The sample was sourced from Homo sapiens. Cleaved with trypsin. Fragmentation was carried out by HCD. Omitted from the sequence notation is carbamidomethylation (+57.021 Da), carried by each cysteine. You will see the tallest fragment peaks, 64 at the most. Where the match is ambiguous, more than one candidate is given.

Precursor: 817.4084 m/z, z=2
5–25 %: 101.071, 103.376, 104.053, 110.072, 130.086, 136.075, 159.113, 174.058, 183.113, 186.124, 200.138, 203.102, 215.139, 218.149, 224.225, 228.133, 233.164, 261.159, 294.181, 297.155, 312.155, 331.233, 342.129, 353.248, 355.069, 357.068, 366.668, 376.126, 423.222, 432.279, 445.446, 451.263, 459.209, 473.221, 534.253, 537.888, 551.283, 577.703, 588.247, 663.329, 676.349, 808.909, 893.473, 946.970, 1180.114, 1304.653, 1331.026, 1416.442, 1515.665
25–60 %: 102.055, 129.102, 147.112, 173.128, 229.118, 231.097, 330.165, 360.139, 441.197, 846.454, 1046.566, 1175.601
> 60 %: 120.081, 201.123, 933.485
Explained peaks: 147.112 y1 +K | 218.149 y2 +A | 331.233 y3 +I | 432.279 y4 +T | 676.349 y6 +DE | 846.454 y8 +GL | 933.485 y9 +S | 1046.566 y10 +L | 1175.601 y11 +E | 1304.653 y12 +E | 229.118 b2 +N(+0.98)L | 330.165 b3 +T | 459.209 b4 +E | 588.247 b5 +E | 129.102 y1-H2O | 130.086 y1-NH3 | 200.138 y2-H2O | 312.155 b3-H2O | 441.197 b4-H2O | 201.123 a2 | 203.102 internal TE-CO | 215.139 internal LT | 231.097 internal TE | 342.129 internal TEE-H2O | 360.139 internal TEE | 473.221 internal LTEE | 102.055 imm E
Peptide: N(+0.98)LTEELSGLDETIAK (99%)
Mods: deamidation on N1
Calculated mass: 1632.8094 Da
Mass error: -4.4 ppm
Explained intensity: 59%
Species: Homo sapiens
Order taken from the database: N1-L2, G8-L9, D10-E11